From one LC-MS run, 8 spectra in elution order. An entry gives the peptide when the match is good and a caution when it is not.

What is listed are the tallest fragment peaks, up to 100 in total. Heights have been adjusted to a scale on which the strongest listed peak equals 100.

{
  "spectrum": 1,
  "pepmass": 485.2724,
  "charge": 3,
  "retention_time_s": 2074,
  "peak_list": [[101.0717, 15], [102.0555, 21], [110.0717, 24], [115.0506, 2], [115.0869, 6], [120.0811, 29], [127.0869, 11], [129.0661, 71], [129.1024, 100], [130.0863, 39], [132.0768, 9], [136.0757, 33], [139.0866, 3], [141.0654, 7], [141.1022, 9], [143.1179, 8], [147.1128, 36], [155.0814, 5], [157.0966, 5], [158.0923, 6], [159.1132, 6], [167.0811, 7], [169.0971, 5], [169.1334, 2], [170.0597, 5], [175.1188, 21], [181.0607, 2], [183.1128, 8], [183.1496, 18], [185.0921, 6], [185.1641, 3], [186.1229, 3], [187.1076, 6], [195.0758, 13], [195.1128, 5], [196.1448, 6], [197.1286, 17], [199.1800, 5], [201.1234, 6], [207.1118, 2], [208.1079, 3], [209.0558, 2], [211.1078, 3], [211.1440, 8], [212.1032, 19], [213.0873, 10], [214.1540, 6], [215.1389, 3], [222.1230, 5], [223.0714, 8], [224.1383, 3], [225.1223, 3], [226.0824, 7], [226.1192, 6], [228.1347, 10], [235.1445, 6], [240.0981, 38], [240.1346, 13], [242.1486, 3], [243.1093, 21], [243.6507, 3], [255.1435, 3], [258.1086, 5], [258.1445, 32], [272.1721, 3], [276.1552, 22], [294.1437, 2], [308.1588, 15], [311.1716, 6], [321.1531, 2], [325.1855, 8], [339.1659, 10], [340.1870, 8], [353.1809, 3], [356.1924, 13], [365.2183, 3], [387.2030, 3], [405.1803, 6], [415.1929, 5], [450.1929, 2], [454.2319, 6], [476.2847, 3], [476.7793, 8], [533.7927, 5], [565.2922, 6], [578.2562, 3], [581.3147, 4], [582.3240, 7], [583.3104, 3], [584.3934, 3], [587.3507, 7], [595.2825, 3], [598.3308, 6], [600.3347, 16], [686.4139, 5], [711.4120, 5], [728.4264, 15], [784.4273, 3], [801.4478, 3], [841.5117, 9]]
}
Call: EQLNQIKNPIEK 99%
Modified residues: none; Backbone bonds with an ion: 7 of 11; From protein: Protein jagged-1 (JAG1, P78504); Protein positions: 1117-1128; Taxon: Homo sapiens
Assigned peaks: 101.0717: immonium Q, 102.0555: a1, 129.1024: y1-H2O, 130.0863: y1-NH3, 147.1128: y1, 240.0981: b2-H2O, 243.6507: y4^2, 258.1086: b2, 258.1445: y2-H2O, 276.1552: y2, 325.1855: NPI internal, 340.1870: PIE internal, 353.1809: b3-H2O, 356.1924: QLN internal, 454.2319: NPIE internal, 476.2847: y8-H2O^2, 476.7793: y8-NH3^2, 533.7927: y9-NH3^2, 581.3147: b10-NH3^2, 582.3240: y5-H2O, 583.3104: y5-NH3, 595.2825: b5-H2O, 600.3347: y5, 728.4264: y6, 841.5117: y7

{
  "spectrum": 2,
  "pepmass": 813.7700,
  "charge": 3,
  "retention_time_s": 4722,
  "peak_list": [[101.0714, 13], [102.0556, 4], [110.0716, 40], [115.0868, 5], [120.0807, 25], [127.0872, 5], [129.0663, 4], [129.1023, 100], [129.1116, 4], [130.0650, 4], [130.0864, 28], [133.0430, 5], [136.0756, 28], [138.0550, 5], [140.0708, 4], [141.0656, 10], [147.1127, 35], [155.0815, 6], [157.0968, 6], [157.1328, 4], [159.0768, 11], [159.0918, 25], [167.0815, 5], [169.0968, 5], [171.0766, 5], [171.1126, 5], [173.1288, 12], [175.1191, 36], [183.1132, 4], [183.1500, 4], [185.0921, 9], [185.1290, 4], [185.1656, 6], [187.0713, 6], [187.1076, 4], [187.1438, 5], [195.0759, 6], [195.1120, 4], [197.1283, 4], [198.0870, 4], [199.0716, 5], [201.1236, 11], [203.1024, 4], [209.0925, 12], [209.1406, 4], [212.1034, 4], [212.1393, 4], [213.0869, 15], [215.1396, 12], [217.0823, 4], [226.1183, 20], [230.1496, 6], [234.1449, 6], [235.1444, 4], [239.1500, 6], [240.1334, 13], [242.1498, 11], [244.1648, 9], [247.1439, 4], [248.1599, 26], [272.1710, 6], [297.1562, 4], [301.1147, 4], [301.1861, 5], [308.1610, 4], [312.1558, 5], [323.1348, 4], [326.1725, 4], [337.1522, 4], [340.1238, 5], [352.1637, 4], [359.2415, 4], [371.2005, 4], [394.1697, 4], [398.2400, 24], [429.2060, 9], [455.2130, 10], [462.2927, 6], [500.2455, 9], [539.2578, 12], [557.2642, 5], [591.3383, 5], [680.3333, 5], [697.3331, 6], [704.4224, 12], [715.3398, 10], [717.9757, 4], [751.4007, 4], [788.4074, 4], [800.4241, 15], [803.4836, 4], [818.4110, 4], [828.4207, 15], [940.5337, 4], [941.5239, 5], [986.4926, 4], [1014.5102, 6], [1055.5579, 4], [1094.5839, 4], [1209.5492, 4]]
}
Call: ADNKQKGDVVLQSDHVIETLTK at M+1 90%
Modified residues: none; Backbone bonds with an ion: 12 of 21; From protein: Unconventional myosin-Ic (MYO1C, O00159); Protein positions: 984-1005; Taxon: Homo sapiens
Assigned peaks: 101.0714: immonium Q, 102.0556: immonium E, 110.0716: immonium H, 129.1023: y1-H2O, 130.0864: y1-NH3, 147.1127: y1, 159.0768: a2, 187.0713: b2, 230.1496: y2-H2O, 248.1599: y2, 301.1147: b3, 340.1238: SDH internal, 352.1637: DHV internal, 429.2060: b4, 462.2927: y4, 539.2578: b5-H2O, 557.2642: b5, 591.3383: y5, 704.4224: y6, 803.4836: y7, 818.4110: b15^2, 940.5337: y8, 941.5239: y17^2, 1055.5579: b10

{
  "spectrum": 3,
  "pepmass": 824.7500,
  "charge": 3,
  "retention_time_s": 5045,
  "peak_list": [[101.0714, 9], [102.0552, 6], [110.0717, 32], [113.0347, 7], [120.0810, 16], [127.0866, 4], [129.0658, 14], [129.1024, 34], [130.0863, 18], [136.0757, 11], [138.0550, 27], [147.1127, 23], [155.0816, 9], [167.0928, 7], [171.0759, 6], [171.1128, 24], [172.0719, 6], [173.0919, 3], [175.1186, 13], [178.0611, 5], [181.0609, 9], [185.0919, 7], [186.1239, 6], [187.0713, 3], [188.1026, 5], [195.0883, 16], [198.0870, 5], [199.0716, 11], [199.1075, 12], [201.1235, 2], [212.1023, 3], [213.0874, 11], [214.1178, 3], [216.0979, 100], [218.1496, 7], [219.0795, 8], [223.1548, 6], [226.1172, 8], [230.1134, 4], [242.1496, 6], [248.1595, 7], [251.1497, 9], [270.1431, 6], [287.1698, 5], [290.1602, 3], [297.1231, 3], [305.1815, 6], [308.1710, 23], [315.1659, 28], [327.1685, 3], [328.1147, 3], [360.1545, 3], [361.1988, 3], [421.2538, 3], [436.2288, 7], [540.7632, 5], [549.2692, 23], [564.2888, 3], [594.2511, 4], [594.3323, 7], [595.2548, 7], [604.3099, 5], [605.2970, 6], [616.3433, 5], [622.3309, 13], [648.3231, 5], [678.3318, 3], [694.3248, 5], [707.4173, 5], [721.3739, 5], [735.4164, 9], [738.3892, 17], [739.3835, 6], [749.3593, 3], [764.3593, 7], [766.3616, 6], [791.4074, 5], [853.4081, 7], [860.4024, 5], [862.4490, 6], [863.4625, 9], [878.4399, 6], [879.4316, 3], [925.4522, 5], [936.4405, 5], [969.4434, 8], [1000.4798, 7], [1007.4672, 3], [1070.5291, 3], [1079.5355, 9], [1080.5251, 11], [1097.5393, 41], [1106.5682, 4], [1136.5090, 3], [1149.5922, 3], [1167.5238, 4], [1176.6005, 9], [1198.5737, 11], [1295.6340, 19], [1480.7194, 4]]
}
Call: TNVLGHLQQGGAPTPFDRNYGTK at M+1 50% or TNVLGHLQQ[+0.9840]GGAPTPFDRNYGTK 35% or TNVLGHLQ[+0.9840]QGGAPTPFDRNYGTK 10%
From protein: ATP-dependent 6-phosphofructokinase, liver type (PFKL, P17858); Protein positions: 655-677; Taxon: Homo sapiens
Assigned peaks under the best match: 101.0714: immonium Q, 110.0717: immonium H, 120.0810: immonium F, 129.0658: GA internal, 129.1024: y1-H2O, 130.0863: y1-NH3, 136.0757: immonium Y, 147.1127: y1, 167.0928: GH-CO internal, 171.1128: LG internal, 186.1239: NV-CO internal, 188.1026: a2, 195.0883: GH internal, 198.0870: b2-H2O, 199.0716: b2-NH3, 199.1075: PT internal, 214.1178: NV internal, 216.0979: b2, 223.1548: HL-CO internal, 226.1172: y4-NH3^2, 242.1496: LQ internal, 248.1595: y2, 251.1497: HL internal, 270.1431: APT internal, 287.1698: a3, 305.1815: y3, 308.1710: LGH internal, 315.1659: b3, 327.1685: GAPT internal, 360.1545: PFD internal, 421.2538: LGHL internal, 436.2288: GHLQ internal, 540.7632: y9-NH3^2, 549.2692: y9^2, 594.3323: a6, 604.3099: b6-H2O, 605.2970: b6-NH3, 622.3309: b6, 648.3231: y11^2, 707.4173: a7, 721.3739: y6-NH3, 735.4164: b7, 738.3892: y6, 853.4081: y7, 860.4024: y16-NH3^2, 863.4625: b8, 925.4522: y17^2, 1000.4798: y8, 1070.5291: y20-NH3^2, 1079.5355: y9-H2O, 1080.5251: y9-NH3, 1097.5393: y9, 1176.6005: b12, 1198.5737: y10, 1295.6340: y11, 1480.7194: y14

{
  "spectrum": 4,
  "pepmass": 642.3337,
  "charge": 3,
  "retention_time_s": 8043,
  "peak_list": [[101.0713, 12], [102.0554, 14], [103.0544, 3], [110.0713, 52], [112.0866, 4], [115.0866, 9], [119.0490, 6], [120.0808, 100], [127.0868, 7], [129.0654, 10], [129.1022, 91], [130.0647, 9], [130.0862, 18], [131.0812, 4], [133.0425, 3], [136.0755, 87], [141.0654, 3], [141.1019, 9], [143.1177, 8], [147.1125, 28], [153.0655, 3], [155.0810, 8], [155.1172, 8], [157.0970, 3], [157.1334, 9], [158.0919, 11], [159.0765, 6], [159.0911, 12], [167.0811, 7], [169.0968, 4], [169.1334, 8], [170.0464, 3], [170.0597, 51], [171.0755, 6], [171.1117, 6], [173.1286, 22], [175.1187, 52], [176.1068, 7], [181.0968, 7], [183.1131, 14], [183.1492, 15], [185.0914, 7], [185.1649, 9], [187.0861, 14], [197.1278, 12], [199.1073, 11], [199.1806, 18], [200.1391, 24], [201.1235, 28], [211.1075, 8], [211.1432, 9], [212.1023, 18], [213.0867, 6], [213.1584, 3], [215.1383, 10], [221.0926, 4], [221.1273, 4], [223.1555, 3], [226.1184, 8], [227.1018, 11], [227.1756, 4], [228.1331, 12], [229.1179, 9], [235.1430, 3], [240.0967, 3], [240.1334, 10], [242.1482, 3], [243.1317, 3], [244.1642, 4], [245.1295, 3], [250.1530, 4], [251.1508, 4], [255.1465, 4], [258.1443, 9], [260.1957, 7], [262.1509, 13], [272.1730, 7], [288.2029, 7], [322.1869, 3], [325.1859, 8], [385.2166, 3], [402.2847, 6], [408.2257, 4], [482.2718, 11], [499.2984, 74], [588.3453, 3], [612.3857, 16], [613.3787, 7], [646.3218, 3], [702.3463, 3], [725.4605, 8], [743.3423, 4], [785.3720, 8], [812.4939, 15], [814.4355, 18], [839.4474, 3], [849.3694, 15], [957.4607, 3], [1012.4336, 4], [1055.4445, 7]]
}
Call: M[+15.9949]TLDRSEYTSLIPNLR 99%
Modified residues: oxidation on M1; Backbone bonds with an ion: 8 of 15; From protein: Low-density lipoprotein receptor (LDLR, P01130); Protein positions: 412-427; Taxon: Homo sapiens
Assigned peaks: 102.0554: immonium E, 112.0866: immonium R-NH3, 136.0755: immonium Y, 158.0919: y1-NH3, 175.1187: y1, 185.0914: b2-CH4SO, 221.0926: a2, 250.1530: y4^2, 288.2029: y2, 325.1859: IPN internal, 385.2166: y3-NH3, 482.2718: y4-NH3, 499.2984: y4, 612.3857: y5, 725.4605: y6, 812.4939: y7, 849.3694: b7, 1012.4336: b8

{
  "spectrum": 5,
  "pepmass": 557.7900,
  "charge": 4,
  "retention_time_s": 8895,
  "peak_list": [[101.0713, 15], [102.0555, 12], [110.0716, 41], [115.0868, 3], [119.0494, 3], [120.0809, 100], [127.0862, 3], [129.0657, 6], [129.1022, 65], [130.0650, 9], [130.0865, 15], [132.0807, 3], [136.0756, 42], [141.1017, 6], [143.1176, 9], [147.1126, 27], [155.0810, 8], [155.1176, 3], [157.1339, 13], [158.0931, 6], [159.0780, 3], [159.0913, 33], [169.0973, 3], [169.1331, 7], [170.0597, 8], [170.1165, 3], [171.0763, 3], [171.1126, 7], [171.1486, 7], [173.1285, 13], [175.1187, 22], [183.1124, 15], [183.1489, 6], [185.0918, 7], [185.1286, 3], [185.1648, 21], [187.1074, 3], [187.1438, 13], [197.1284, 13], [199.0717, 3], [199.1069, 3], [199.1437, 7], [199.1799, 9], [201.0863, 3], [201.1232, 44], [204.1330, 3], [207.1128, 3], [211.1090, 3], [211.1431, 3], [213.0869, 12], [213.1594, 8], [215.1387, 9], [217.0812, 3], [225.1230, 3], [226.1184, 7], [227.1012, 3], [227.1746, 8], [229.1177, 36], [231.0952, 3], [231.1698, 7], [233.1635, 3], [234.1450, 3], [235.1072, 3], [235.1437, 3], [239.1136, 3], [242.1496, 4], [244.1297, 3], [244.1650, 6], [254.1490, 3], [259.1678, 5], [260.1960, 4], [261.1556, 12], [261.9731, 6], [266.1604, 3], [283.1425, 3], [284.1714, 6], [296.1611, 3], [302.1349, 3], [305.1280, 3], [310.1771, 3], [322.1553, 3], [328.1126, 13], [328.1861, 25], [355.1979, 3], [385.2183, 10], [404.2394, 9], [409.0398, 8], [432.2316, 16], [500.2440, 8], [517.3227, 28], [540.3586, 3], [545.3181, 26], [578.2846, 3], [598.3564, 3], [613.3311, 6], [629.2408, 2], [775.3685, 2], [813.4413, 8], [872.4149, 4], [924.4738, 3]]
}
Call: FRGALPDDTEALQSLIDTHK at M+1 90%
Modified residues: none; Backbone bonds with an ion: 9 of 19; From protein: Microtubule-actin cross-linking factor 1, isoforms 6/7 (MACF1, O94854); Protein positions: 2921-2940; Taxon: Homo sapiens
Assigned peaks: 101.0713: immonium Q, 102.0555: immonium E, 110.0716: immonium H, 120.0809: immonium F, 129.1022: y1-H2O, 130.0865: y1-NH3, 147.1126: y1, 242.1496: GAL internal, 266.1604: y2-H2O, 284.1714: y2, 302.1349: TEA internal, 328.1126: PDD internal, 355.1979: y6-NH3^2, 385.2183: y3, 404.2394: a4, 432.2316: b4, 500.2440: y4, 517.3227: a5, 545.3181: b5, 613.3311: y5, 629.2408: PDDTEA internal, 813.4413: y7, 872.4149: b8, 924.4738: y8-NH3

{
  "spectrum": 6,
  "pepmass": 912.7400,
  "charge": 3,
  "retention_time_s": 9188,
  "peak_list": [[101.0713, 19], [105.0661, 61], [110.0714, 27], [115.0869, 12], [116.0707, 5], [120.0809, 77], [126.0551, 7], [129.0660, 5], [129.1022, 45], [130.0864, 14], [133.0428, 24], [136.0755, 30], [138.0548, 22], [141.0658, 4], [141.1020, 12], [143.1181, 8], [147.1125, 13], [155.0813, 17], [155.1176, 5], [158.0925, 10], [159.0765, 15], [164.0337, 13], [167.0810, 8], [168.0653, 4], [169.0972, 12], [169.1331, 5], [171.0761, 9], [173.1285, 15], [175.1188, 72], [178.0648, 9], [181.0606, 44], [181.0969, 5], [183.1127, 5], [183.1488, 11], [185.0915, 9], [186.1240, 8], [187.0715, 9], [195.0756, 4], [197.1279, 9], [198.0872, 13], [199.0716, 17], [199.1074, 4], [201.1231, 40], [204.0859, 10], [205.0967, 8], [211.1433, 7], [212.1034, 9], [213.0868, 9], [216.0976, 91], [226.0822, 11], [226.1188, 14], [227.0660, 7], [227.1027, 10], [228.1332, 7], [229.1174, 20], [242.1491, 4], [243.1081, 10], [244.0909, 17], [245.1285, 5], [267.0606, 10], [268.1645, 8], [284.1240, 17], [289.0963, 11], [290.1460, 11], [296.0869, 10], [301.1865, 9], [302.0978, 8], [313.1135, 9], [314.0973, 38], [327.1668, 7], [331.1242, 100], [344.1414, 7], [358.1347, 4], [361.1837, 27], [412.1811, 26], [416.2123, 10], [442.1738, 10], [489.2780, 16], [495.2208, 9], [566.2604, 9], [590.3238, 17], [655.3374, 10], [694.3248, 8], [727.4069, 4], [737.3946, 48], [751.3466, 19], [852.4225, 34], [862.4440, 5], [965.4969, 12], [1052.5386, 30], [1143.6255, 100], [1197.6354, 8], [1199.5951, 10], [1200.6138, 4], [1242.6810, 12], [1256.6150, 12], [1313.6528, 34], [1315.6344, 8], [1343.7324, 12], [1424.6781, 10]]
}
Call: SQDIDADGQGFC[+57.0215]QGGFSIDFTKADR at M+1 90%
Modified residues: carbamidomethylation on C12; Backbone bonds with an ion: 14 of 24; From protein: Integrin alpha-V (ITGAV, P06756); Protein positions: 174-198; Taxon: Homo sapiens
Assigned peaks: 101.0713: immonium Q, 120.0809: immonium F, 133.0428: immonium C(cam), 158.0925: y1-NH3, 175.1188: y1, 181.0969: y3^2, 198.0872: b2-H2O, 199.0716: b2-NH3, 216.0976: b2, 243.1081: GQG internal, 244.0909: ADG internal, 290.1460: y2, 301.1865: TKA internal, 302.0978: DAD internal, 313.1135: b3-H2O, 314.0973: b3-NH3, 331.1242: b3, 358.1347: DGQG internal, 361.1837: y3, 416.2123: TKAD internal, 489.2780: y4, 590.3238: y5, 737.3946: y6, 852.4225: y7, 965.4969: y8, 1052.5386: y9, 1199.5951: y10, 1256.6150: y11, 1313.6528: y12, 1424.6781: y13-NH3

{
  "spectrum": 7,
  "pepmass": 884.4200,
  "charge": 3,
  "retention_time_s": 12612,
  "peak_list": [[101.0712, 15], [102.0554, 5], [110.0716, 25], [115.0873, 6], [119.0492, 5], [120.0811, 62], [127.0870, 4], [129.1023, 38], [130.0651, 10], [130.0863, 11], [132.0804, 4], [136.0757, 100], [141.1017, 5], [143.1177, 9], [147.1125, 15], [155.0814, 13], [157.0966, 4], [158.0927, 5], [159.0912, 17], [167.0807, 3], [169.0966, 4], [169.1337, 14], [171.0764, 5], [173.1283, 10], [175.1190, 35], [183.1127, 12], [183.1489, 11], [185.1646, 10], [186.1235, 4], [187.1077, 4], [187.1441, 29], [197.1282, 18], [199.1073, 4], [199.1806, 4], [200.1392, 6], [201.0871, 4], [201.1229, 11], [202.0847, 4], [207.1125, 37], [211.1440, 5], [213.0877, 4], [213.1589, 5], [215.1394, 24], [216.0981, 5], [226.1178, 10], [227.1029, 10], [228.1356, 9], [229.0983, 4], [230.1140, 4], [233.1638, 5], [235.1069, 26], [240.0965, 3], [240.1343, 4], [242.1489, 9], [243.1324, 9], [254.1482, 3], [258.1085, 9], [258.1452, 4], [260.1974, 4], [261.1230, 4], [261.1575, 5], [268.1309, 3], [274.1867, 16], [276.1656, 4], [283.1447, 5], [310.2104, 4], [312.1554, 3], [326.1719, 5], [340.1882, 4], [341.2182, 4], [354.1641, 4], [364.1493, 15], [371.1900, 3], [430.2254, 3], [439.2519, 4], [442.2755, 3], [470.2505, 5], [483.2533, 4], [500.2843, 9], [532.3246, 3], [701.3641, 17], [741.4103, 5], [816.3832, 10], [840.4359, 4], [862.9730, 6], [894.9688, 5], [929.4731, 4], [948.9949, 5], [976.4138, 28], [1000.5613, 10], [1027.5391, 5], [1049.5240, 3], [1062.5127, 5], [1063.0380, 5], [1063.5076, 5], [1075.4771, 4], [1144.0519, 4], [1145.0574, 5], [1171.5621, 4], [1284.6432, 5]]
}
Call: YAEYFLRPMLQYVC[+57.0215]DNSPEVR at M+1 90%
Modified residues: carbamidomethylation on C14; Backbone bonds with an ion: 12 of 20; From protein: Importin-5 (IPO5, O00410); Protein positions: 902-922; Taxon: Homo sapiens
Assigned peaks: 101.0712: immonium Q, 102.0554: immonium E, 120.0811: immonium F, 136.0757: immonium Y, 158.0927: y1-NH3, 175.1190: y1, 207.1125: a2, 235.1069: b2, 274.1867: y2, 326.1719: PEV internal, 364.1493: b3, 483.2533: y4-NH3, 500.2843: y4, 701.3641: y6, 816.3832: y7, 976.4138: y8, 1062.5127: y17^2, 1075.4771: y9, 1144.0519: y18^2, 1171.5621: b9, 1284.6432: b10

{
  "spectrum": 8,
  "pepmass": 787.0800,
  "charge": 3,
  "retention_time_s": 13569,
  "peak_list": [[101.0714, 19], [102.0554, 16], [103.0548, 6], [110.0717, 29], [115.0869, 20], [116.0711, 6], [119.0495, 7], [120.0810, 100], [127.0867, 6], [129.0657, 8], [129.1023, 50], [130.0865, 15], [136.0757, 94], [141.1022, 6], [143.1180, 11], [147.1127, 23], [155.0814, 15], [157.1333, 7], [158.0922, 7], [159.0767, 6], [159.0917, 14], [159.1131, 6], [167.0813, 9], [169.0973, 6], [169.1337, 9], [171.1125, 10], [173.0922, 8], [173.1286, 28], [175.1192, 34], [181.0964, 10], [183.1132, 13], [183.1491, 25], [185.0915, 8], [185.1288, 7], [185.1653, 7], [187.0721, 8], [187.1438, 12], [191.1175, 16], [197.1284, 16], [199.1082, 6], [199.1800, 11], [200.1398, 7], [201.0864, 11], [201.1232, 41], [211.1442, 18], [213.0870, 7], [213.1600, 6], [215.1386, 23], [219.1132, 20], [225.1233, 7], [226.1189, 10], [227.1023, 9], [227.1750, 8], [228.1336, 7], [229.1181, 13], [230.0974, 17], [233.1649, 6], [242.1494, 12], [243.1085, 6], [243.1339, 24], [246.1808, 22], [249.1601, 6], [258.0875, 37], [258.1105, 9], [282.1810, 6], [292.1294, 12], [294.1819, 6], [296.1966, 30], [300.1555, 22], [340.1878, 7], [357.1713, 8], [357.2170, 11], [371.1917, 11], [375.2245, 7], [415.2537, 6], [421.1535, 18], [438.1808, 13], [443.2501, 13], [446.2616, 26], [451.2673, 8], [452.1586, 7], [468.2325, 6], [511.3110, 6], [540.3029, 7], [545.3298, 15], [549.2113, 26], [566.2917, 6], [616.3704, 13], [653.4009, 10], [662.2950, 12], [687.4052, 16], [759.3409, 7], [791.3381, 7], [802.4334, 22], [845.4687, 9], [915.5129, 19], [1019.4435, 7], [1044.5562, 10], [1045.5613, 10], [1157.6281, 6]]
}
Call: LSLEPLPC[+57.0215]YQLELDAAVAEVK at M+1 90%
Modified residues: carbamidomethylation on C8; Backbone bonds with an ion: 13 of 20; From protein: NudC domain-containing protein 1 (NUDCD1, Q96RS6); Protein positions: 25-45; Taxon: Homo sapiens
Assigned peaks: 101.0714: immonium Q, 102.0554: immonium E, 129.1023: y1-H2O, 130.0865: y1-NH3, 136.0757: immonium Y, 147.1127: y1, 173.1286: a2, 183.1132: b2-H2O, 201.1232: b2, 242.1494: AAV internal, 246.1808: y2, 258.1105: DAA internal, 296.1966: b3-H2O, 300.1555: LDA internal, 340.1878: LEP internal, 357.2170: y3-H2O, 371.1917: QLE internal, 375.2245: y3, 415.2537: a4, 421.1535: PC[+57.0215]Y internal, 443.2501: b4, 446.2616: y4, 452.1586: C[+57.0215]YQ internal, 540.3029: b5, 545.3298: y5, 549.2113: PC[+57.0215]YQ internal, 616.3704: y6, 662.2950: PC[+57.0215]YQL internal, 687.4052: y7, 791.3381: PC[+57.0215]YQLE internal, 802.4334: y8, 915.5129: y9, 1044.5562: y10, 1045.5613: y10+i

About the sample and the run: The specimen is from Homo sapiens. Sample details: strain: HUVEC (primary human umbilical vein endothelial cells); material: endothelial cells; treatment: interleukin 1-beta; extract: cytoplasmic fraction; method: Q Exactive, data-dependent acquisition, label-free. The enzyme used for digestion was trypsin. Ion dissociation was performed by HCD.